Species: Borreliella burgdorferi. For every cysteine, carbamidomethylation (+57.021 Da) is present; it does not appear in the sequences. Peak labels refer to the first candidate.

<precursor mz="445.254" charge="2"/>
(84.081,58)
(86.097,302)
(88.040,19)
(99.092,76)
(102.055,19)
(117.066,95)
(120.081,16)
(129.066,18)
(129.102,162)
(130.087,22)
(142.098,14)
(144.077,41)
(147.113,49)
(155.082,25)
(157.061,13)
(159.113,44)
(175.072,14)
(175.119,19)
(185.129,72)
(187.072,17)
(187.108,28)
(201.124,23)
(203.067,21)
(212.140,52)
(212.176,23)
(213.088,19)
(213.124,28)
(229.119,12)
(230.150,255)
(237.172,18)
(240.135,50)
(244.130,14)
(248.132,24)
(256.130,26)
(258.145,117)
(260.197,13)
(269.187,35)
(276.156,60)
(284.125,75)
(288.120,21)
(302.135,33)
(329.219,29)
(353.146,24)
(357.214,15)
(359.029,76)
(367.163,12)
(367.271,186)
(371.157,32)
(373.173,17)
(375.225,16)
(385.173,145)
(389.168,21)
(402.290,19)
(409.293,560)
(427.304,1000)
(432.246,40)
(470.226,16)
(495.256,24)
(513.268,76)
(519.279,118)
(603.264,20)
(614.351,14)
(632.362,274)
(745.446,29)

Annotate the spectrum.
86.097 [immonium L/I] | 632.362 [y5] | 230.150 [a2] | 129.102 [y1-H2O] | 519.279 [y4] | 258.145 [b2] | 276.156 [y2] | 84.081 [immonium K-NH3] | 240.135 [b2-H2O] | 147.113 [y1] | 130.087 [y1-NH3] | 102.055 [a1] | 373.173 [int(N[Deamidated]KE)] | 357.214 [int(KIN[Deamidated])] | 614.351 [b5]

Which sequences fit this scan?
EKIN[Deamidated]KEK
Confidence in the match: almost certain

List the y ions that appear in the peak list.
y1, y2, y4 and y5.